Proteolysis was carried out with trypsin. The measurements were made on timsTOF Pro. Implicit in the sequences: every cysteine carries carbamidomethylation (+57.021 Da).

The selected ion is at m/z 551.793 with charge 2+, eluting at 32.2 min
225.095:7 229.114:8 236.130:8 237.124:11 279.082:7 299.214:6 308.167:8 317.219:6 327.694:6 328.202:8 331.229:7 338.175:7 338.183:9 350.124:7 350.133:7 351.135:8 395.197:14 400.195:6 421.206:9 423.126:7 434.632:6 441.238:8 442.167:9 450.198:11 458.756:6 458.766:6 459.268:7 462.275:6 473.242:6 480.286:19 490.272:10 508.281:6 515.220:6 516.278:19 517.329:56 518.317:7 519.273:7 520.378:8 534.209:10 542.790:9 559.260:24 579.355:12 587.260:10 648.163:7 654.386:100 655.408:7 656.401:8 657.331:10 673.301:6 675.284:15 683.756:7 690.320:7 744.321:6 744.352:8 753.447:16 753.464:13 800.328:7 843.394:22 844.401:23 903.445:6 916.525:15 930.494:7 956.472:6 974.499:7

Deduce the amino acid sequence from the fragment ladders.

For precursor m/z 551.793 and charge 2+: neutral mass 1101.571 Da.

From a start of water plus a proton (19.018), the y ions read from the C-terminal end:
y? 317.219: +298.201 = a stretch that the mass alone does not identify
y? 517.329: +200.110 = a gap (could be L/I + S, or T + V, in either order)
y? 654.386: +137.057 = H
y? 753.464: +99.078 = V
y? 916.525: +163.061 = Y
From: last y ion; to: whole peptide (MH+); difference: 186.05 = a gap (could be A + D, or E + G, in either order)

b series | from N-terminus | start H+ (1.007):
b? 350.133: +349.126 = a gap (could be W + Y, in either order)
b? 673.301: +323.168 = a stretch that the mass alone does not identify
b? 843.394: +170.093 = a gap (could be A + V, or G + L/I, in either order)
b? 956.472: +113.078 = L/I
Taking water and the last b ion from MH+ leaves 128.10 = K

Given the precursor mass, the b ion at 673.301 and the y ion at 517.329 break bonds that are 87.04 apart: S
Given the precursor mass, the b ion at 673.301 and the y ion at 317.219 break bonds that are 113.07 apart: L/I
Given the precursor mass, the b ion at 843.394 and the y ion at 317.219 break bonds that are 57.03 apart: G

What the steps support is {186.05}YVHSLGLK; they leave the rest open. Mass does not tell L from I, so L stands for either.

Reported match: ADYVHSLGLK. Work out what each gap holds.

186.05: AD, 186.064 by calculation
The whole peptide comes to 1101.582 Da, against 1101.571 measured.

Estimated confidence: near certain, 99%
Labelled peaks: [(317.219, "y(3)"), (327.694, "y(6)++"), (338.183, "int HSL"), (350.133, "b(3)"), (400.195, "int YVH"), (458.766, "y(8)++"), (515.220, "int DYVH"), (516.278, "y(9)++"), (517.329, "y(5)"), (542.790, "precursor-H2O++"), (654.386, "y(6)"), (673.301, "b(6)"), (753.464, "y(7)"), (843.394, "b(8)"), (844.401, "b(8) isotope"), (916.525, "y(8)"), (956.472, "b(9)")]